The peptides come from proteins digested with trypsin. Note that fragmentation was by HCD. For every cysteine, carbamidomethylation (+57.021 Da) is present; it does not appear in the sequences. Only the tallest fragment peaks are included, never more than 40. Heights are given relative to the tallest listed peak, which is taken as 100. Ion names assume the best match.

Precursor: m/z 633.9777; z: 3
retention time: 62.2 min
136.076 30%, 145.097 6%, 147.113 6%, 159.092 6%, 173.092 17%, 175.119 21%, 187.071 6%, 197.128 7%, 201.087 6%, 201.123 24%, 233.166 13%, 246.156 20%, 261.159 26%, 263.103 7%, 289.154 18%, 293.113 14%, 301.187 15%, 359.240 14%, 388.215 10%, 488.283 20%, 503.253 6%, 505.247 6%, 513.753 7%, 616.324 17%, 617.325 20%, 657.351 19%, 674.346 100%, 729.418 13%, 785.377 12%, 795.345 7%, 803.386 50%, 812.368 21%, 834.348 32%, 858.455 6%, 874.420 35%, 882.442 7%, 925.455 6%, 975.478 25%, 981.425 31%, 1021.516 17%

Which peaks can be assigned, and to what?
y(6) 674.35
y(7) 803.39
y(8) 874.42
y(9) 975.48
y(1) 175.12
b(6) 812.37
y(2) 246.16
y(5) 617.33
y(4) 488.28
int. TA 173.09
y(3) 359.24
y(7)-H2O 785.38
b(6)-NH3 795.35
b(8)^2 513.75
int. AE 201.09
int. EG 187.07
int. TA-CO 145.10
b(7) 925.46
immonium W 159.09

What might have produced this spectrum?
[+43.0058]-STKHWELTAEGEEIAR
Certainty: secure
Lower-ranked matches: n/a

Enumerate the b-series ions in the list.
b6, b7 and b8.

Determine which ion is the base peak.
That peak, m/z 674.346, is y(6): the last 6 residues (GEEIAR), charge 1+.